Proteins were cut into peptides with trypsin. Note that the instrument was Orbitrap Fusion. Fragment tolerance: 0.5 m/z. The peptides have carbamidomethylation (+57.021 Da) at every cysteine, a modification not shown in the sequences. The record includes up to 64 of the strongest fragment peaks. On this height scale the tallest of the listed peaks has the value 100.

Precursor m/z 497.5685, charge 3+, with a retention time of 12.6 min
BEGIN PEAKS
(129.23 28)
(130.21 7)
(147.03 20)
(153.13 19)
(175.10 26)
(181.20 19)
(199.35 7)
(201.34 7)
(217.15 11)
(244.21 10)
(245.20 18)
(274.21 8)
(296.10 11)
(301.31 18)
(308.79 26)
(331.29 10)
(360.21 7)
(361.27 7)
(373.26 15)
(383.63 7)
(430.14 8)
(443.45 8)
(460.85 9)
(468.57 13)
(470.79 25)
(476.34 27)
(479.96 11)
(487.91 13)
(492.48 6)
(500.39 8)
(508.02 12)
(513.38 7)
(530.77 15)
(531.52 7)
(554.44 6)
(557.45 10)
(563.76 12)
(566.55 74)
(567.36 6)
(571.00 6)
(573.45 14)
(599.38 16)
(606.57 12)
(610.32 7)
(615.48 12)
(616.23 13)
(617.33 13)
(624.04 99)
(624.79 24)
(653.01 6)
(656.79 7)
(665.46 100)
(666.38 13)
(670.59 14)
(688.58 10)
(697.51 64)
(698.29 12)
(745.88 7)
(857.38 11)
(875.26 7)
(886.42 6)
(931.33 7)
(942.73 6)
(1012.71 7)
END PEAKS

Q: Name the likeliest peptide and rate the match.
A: PM(ox)DASVEEEGVRR (almost certain)

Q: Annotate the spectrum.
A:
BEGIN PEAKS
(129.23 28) none
(130.21 7) none
(147.03 20) none
(153.13 19) none
(175.10 26) y1
(181.20 19) none
(199.35 7) none
(201.34 7) none
(217.15 11) a2
(244.21 10) y4²⁺
(245.20 18) b2
(274.21 8) none
(296.10 11) none
(301.31 18) none
(308.79 26) none
(331.29 10) y2
(360.21 7) b3
(361.27 7) none
(373.26 15) y6²⁺
(383.63 7) none
(430.14 8) y3
(443.45 8) none
(460.85 9) none
(468.57 13) none
(470.79 25) none
(476.34 27) none
(479.96 11) none
(487.91 13) none
(492.48 6) none
(500.39 8) none
(508.02 12) none
(513.38 7) none
(530.77 15) y9²⁺
(531.52 7) none
(554.44 6) none
(557.45 10) y10-H2O²⁺
(563.76 12) none
(566.55 74) y10²⁺
(567.36 6) none
(571.00 6) none
(573.45 14) none
(599.38 16) y5-NH3 or b6-H2O
(606.57 12) none
(610.32 7) none
(615.48 12) none
(616.23 13) y5
(617.33 13) b6
(624.04 99) y11²⁺
(624.79 24) none
(653.01 6) none
(656.79 7) none
(665.46 100) none
(666.38 13) none
(670.59 14) none
(688.58 10) y12-H2O²⁺
(697.51 64) y12²⁺
(698.29 12) none
(745.88 7) none
(857.38 11) b8-H2O or y7-NH3
(875.26 7) b8
(886.42 6) none
(931.33 7) none
(942.73 6) none
(1012.71 7) none
END PEAKS

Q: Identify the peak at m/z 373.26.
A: m/z 373.26 is due to y6²⁺, that is, the last 6 residues (EEGVRR), charge 2+.

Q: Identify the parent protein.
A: Cystatin-C (CST3, P01034), residues 39 to 51.

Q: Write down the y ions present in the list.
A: y1, y2, y3, y4, y5, y6, y9, y10, y11 and y12.